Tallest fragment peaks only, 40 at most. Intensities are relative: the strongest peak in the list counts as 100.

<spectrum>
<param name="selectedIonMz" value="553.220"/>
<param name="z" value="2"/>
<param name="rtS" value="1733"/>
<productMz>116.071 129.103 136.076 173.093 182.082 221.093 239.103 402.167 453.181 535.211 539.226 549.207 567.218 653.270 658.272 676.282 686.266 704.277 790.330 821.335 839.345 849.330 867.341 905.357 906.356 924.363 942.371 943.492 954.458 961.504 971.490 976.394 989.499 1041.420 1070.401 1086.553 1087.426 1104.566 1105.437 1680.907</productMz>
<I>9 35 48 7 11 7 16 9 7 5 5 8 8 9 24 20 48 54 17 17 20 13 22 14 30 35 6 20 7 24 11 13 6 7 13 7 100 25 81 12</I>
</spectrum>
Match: EADHNHYGY 99%
Molecular formula: C48H60N14O17
Calculated monoisotopic mass: 1104.4261 Da
Share of listed intensity explained: 60%
Measured neutral mass: 1104.425 Da
Marked peaks:
| m/z | ion |
|---|---|
| 1105.44 | p |
| 704.28 | b6 |
| 686.27 | b6-H2O |
| 136.08 | immonium Y |
| 924.36 | b8 |
| 906.36 | b8-H2O |
| 867.34 | b7 |
| 676.28 | a6 |
| 839.35 | a7 |
| 790.33 | y6 |
| 239.10 | y2 |
| 905.36 | y7 |
| 976.39 | y8 |
| 849.33 | b7-H2O |
| 182.08 | y1 |
| 653.27 | y5 |
| 402.17 | y3 |
| 567.22 | b5 |
| 549.21 | b5-H2O |
| 221.09 | y2-H2O |
| 173.09 | a2 |
| 539.23 | y4 |

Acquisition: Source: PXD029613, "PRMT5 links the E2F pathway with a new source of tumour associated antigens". Source species: Homo sapiens. Recorded for this sample: strain: HCT116; material: colon cancer cells. No digest: the peptides were measured without adding a protease. MS instrument: Orbitrap Fusion Lumos.